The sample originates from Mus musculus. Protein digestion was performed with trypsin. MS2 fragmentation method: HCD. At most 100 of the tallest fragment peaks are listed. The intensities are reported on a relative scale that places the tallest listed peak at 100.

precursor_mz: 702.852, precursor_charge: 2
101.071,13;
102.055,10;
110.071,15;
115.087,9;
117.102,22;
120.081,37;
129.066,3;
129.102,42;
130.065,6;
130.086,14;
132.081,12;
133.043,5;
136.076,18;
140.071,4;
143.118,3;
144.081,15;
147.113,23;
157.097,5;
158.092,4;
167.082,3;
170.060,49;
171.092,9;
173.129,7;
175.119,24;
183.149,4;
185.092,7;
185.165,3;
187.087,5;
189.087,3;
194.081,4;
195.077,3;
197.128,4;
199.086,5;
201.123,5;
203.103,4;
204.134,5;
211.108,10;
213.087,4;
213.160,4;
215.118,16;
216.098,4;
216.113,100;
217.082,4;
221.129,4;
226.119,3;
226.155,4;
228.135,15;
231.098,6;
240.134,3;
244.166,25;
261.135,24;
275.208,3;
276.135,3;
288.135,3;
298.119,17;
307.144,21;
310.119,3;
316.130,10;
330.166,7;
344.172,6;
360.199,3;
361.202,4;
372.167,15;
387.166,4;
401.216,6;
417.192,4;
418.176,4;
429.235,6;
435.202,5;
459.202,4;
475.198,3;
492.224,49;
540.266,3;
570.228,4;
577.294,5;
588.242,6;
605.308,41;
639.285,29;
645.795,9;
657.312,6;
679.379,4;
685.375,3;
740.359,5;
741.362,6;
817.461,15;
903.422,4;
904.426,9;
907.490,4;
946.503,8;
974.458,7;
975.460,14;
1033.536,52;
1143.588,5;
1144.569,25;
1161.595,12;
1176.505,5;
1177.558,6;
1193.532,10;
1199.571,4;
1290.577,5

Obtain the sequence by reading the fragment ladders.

The precursor has m/z 702.852 and charge 2+, which gives a neutral mass of 1403.689 Da.

From a start of water plus a proton (19.018), the y ions read from the C-terminal end:
y1 147.113: +128.095 = K
y2 307.144: +160.031 = C(+57.02)
y3 435.202: +128.058 = Q
y4 492.224: +57.022 = G
y5 605.308: +113.084 = L/I
y7 817.461: +212.153 = a gap, perhaps L/I + V
y8 946.503: +129.042 = E
y9 1033.536: +87.033 = S
y10 1161.595: +128.059 = Q
How far from the last y ion to MH+? 243.10 = W with the terminal +57.02

Here is the b series, read from the N-terminus and starting from a proton (1.007):
b 372.167: +371.160 = a stretch that the mass alone does not identify
b 459.202: +87.035 = S
b 588.242: +129.040 = E

Result: (cam)-WQSE{212.153}LGQC(cam)K, incomplete where a mass is shown. Each L may be isoleucine.

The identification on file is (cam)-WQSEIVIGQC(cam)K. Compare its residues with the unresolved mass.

IV accounts for the 212.153 gap (calc. 212.152).
Its calculated mass is 1403.687 Da, and the precursor gives 1403.689.

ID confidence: 90%
Identified fragments: 101.071 Imm-Q; 102.055 Imm-E; 129.102 y1-H2O; 130.086 y1-NH3; 133.043 Imm-C(cam); 147.113 y1; 216.113 a1; 307.144 y2; 330.166 int SEI; 344.172 a2; 372.167 b2; 417.192 y3-H2O; 418.176 y3-NH3; 429.235 int SEIV; 435.202 y3; 459.202 b3; 475.198 y4-NH3; 492.224 y4; 570.228 b4-H2O; 588.242 b4; 605.308 y5; 817.461 y7; 946.503 y8; 1033.536 y9; 1143.588 y10-H2O; 1144.569 y10-NH3; 1161.595 y10